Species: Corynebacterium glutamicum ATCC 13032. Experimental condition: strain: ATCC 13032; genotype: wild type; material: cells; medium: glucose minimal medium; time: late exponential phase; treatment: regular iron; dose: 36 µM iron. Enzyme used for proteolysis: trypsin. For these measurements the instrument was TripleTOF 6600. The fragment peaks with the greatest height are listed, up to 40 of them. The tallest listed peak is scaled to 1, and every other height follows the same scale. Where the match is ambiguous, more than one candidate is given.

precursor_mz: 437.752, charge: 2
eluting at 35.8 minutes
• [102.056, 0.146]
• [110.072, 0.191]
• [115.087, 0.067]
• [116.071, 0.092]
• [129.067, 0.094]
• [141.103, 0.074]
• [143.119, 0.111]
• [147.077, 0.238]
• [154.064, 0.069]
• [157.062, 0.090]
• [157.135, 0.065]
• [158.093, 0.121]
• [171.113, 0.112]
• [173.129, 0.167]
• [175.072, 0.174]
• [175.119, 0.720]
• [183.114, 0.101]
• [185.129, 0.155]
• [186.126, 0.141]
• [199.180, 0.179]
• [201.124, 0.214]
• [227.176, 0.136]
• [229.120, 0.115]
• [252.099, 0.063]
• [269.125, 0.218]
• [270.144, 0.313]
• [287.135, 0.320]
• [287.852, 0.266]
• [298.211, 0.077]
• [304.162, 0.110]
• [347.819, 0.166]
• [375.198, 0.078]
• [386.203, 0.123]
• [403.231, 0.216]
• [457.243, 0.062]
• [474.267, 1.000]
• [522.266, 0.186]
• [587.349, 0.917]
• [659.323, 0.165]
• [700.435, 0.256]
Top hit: SSLLAVER, 99%
Modifications: none
Elemental formula: C37H67N11O13
Calculated monoisotopic mass: 873.4920 Da
Share of listed intensity explained: 77%
Source protein: Universal stress protein UspA and related nucleotide-binding proteins (Cgl1370, Q8NQQ6)
Location: 17-24
Order taken from the database: none
Fragment assignments: y4 (474.267); y5 (587.349); y1 (175.119); y2-17 (287.135); b3-18 (270.144); y6 (700.435); a2 (147.077); y3 (403.231); SL internal (201.124); LL-28 internal (199.180); b2 (175.072); SL-28 internal (173.129); LA internal (185.129); imm(E) (102.056); LL internal (227.176); y3-17 (386.203); y1-17 (158.093); VE internal (229.120); AV internal (171.113); AV-28 internal (143.119); y2 (304.162); SL-18 internal (183.114); b2-18 (157.062); LLA internal (298.211); LA-28 internal (157.135); y4-17 (457.243)